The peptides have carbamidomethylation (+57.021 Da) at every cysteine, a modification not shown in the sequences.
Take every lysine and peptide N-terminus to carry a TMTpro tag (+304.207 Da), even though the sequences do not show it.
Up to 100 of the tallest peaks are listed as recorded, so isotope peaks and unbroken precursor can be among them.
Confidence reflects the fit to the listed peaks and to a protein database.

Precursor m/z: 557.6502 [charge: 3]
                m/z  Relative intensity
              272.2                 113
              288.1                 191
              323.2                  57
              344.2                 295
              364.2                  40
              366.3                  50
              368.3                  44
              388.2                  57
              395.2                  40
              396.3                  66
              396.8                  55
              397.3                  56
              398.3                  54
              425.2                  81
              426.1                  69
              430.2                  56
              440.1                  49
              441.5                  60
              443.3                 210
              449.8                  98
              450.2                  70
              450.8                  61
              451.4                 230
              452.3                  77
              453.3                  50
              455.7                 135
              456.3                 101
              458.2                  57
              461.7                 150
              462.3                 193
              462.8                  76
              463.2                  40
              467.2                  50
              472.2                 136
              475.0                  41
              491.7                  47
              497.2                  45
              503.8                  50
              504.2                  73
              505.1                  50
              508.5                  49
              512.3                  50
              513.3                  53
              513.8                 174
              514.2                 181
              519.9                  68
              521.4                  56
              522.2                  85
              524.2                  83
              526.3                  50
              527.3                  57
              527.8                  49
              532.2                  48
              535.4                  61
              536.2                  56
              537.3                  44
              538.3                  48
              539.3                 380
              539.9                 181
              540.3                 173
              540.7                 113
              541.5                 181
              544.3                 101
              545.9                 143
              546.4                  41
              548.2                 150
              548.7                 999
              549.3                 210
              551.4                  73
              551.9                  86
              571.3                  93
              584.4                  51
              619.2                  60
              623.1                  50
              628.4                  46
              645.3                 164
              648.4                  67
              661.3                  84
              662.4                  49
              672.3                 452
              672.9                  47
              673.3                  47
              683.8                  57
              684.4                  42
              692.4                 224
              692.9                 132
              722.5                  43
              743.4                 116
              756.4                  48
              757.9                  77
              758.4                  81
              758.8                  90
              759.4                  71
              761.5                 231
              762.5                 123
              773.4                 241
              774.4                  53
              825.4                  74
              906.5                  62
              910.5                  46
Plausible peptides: {"ETLLHQVEELR": "99%"}
Modifications: only the fixed ones
Theoretical neutral mass: 1669.9324 Da
Error: -2.2 ppm
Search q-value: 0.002
Protein: Centrosomal protein of 128 kDa (CEP128, Q6ZU80)
Order not shown by the fragments: E1-L3, V7-E9, L10-R11
Peak identities: 288.1: y2+, 645.3: y5+, 323.2: y5++, 773.4: y6+, 910.5: y7+, 455.7: y7++, 648.4: b3+, 761.5: b4+, 449.8: b5++, 514.2: b6++, 692.4: b9++, 551.9: precursor-H2O+++, 762.5: b4+ 13C, 774.4: y6+ 13C

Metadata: The sample was sourced from Homo sapiens. Conditions of this sample: strain: Ramos; material: cells; extract: streptavidin enrichment of probe-labelled proteins (protein-directed ABPP); method: TMT multiplex, MS3, Orbitrap; multiplexed conditions: DMSO or competitors FWG-1A, FWG-1B, FWG-2A, FWG-2B (50 µM, 3 h) followed by alkyne probes FWG-3A, FWG-3B, FWG-4A, FWG-4B (10 µM, 1 h); fraction: 05. Protease used: trypsin. Fragmentation by CID. The fragment scans are low resolution (about ±0.5 m/z).